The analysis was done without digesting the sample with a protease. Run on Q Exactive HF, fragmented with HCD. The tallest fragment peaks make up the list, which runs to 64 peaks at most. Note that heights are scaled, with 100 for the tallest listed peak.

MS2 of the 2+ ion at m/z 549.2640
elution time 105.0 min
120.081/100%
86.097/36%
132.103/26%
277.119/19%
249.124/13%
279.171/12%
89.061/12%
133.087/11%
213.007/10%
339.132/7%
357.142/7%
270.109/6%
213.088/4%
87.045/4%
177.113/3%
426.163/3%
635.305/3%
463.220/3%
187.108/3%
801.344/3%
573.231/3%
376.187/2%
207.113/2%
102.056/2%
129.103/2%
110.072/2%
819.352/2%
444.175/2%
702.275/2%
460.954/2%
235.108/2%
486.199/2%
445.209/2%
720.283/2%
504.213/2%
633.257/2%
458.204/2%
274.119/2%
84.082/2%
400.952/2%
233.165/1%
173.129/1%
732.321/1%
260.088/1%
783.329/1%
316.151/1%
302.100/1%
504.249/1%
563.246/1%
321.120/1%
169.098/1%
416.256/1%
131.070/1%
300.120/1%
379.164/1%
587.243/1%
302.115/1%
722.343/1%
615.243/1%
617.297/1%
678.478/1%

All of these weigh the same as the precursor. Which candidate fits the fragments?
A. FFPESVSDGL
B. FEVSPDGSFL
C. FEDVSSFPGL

It's B: FEVSPDGSFL. The matched b and y ions number 1 for A, 9 for B and 2 for C.

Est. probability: 99%
Matched peaks:
132.103,y1
279.171,y2
635.305,y6
722.343,y7
277.119,b2
376.187,b3
463.220,b4
732.321,b7
819.352,b8
617.297,y6-H2O
445.209,b4-H2O
801.344,b8-H2O
249.124,a2
169.098,int VS-H2O
187.108,int VS
207.113,int SF-CO
213.088,int PD
235.108,int SF
260.088,int DGS
270.109,int PDG
300.120,int SPD
316.151,int EVS
357.142,int SPDG
504.213,int PDGSF
86.097,Imm-L/I
102.056,Imm-E
120.081,Imm-F